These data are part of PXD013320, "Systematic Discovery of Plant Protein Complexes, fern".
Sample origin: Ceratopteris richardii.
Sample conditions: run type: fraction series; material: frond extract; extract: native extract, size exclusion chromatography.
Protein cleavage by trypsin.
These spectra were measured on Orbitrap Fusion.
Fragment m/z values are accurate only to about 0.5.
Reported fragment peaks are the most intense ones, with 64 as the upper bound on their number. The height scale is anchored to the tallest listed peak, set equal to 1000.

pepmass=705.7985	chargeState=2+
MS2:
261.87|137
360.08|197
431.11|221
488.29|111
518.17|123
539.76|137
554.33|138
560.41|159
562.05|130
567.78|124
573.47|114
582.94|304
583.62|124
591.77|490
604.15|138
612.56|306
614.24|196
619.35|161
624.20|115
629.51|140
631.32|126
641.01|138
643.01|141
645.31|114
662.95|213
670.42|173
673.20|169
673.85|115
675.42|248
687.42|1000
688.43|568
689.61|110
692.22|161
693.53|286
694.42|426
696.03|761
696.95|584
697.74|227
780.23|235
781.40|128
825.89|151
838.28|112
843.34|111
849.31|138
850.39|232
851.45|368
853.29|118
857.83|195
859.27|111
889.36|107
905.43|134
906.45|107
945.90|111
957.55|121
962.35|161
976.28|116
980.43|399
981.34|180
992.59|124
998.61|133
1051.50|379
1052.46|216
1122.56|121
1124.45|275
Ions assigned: {"518.17": "y4", "780.23": "y6 +M[Oxidation]D", "851.45": "y7 +A", "980.43": "y8 +E", "1051.50": "y9 +A", "582.94": "y10++ +L", "360.08": "b3 +DML", "431.11": "b4 +A", "560.41": "b5 +E", "631.32": "b6 +A", "962.35": "y8-H2O", "781.40": "y6 isotope", "981.34": "y8 isotope", "1052.46": "y9 isotope"}
Interpretation: DMLAEAM[Oxidation]DVDER
Assignment confidence: 0.99
Chemical formula: C55H91N15O24S2
Monoisotopic mass: 1409.5803 Da
Matched intensity: 23%
Neutral mass: 1409.582 Da
Order not shown by the fragments: D1-M2, M7-D8, V9-R12